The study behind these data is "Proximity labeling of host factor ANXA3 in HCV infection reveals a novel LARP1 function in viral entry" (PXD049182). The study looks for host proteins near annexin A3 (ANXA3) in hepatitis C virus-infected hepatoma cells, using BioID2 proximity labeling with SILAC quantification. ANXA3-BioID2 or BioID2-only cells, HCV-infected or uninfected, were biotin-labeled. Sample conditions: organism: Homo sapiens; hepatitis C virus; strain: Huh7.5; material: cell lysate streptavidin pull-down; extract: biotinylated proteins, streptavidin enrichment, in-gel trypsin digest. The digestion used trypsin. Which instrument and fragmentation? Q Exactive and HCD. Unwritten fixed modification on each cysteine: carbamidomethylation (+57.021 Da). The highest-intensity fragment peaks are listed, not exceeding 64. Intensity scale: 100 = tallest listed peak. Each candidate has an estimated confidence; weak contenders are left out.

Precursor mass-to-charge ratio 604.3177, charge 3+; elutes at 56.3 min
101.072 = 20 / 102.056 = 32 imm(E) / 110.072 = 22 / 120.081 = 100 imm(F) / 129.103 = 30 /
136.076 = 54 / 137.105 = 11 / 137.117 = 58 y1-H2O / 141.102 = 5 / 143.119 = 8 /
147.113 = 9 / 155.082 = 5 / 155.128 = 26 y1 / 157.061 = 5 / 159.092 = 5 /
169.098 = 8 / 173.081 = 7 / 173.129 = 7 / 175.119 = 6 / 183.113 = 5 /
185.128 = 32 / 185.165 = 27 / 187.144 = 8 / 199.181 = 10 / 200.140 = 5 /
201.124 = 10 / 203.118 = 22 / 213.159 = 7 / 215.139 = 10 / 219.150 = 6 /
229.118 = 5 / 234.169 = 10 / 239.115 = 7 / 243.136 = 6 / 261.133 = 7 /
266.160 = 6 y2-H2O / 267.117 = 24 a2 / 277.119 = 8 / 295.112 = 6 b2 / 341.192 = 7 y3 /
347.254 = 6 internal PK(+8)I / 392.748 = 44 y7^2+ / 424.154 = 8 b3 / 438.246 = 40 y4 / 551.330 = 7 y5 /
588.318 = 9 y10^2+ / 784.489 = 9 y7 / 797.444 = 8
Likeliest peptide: M(ox)FEIVFEDPK(+8)IPGEK(+8)
Estimated confidence: confident, 99%
Modifications: oxidation on M1, a heavy SILAC label on K10 and a heavy SILAC label on K15; Elemental formula: C71[13C]12H127N13[15N]4O25S; Share of listed intensity explained: 49%; Cleavages seen: 8 of 14; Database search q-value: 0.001; From protein: Bifunctional glutamate/proline--tRNA ligase (EPRS1, P07814); Measured neutral mass: 1809.931 Da; Order taken from the database: M1-F2, I4-V5, F6-D8, P9-K10, G13-E14